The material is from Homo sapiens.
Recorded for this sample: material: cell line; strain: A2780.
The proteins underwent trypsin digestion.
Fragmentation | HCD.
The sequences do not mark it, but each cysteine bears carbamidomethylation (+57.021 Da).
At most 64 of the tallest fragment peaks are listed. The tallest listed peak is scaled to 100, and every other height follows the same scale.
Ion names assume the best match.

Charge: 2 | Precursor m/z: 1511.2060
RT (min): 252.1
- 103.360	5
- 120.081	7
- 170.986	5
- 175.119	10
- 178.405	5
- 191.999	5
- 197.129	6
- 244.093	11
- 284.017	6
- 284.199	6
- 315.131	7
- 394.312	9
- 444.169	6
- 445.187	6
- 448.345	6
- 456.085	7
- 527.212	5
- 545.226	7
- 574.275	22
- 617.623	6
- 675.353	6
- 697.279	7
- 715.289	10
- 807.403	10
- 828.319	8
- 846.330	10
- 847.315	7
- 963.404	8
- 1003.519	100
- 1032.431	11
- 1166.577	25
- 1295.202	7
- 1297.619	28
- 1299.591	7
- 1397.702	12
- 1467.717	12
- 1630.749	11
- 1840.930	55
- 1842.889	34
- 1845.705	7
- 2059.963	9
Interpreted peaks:
y1: 175.119
y6: 807.403
y8: 1003.519
y9: 1166.577
y10: 1297.619
y12: 1467.717
y15: 1840.930
b2: 244.093
b3: 315.131
b4: 444.169
b5: 545.226
b9: 963.404
b5-H2O: 527.212
b7-H2O: 715.289
b8-H2O: 846.330
b8-NH3: 847.315
b10-H2O: 1032.431
internal-PV: 197.129
internal-PLYAVM: 675.353
imm F: 120.081
Best hit: NEAETTSMVSMPLYAVMYPVFNELER
How sure: 90%
Modified residues: none
Chemical formula: C133H205N31O43S3
Precursor error: +0.2 ppm
Explained intensity: 64%
Bonds covered: 12 of 25
Protein match: Programmed cell death protein 10 (PDCD10, Q9BUL8)
Taxon: Homo sapiens
Precursor neutral mass: 3020.397 Da
Residues the ladder does not order: N1-E2, T6-V9, S10-M11, P12-Y14, A15-V16, P19-V20, F21-E25